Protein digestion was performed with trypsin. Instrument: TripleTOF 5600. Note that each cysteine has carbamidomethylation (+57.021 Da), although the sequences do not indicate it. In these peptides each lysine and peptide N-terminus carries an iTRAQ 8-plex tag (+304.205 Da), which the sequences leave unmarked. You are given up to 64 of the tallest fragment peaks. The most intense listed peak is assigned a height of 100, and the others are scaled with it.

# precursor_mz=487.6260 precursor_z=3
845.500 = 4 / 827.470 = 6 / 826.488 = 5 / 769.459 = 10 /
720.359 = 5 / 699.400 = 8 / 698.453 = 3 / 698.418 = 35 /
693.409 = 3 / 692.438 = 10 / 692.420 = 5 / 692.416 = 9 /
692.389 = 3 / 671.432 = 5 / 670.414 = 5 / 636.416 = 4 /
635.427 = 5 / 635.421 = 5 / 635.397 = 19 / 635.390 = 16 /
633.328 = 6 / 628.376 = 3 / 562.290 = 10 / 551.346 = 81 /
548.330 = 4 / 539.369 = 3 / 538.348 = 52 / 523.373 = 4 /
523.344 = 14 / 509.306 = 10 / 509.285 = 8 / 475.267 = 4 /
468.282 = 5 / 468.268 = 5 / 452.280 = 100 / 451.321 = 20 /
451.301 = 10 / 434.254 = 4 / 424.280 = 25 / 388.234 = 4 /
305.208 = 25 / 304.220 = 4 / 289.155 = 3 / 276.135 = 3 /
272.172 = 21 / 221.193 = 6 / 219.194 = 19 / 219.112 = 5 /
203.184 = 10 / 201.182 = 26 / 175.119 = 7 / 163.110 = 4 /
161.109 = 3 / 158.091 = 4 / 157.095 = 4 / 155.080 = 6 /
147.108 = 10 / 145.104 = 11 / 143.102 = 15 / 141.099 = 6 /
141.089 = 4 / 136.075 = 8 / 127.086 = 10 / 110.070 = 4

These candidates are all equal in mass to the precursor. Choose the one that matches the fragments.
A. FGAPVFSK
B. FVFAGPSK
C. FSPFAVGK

(B)
Matched b and y fragment ions: 4 for A, 9 for B and 2 for C.

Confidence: 99%
Fragment assignments: 127.086 -> internal GP-CO, 155.080 -> internal GP, 219.112 -> internal FA, 276.135 -> internal FAG, 424.280 -> a1, 451.321 -> y1, 452.280 -> b1, 523.344 -> a2, 538.348 -> y2, 551.346 -> b2, 635.397 -> y3, 670.414 -> a3, 692.420 -> y4, 698.418 -> b3, 769.459 -> b4, 826.488 -> b5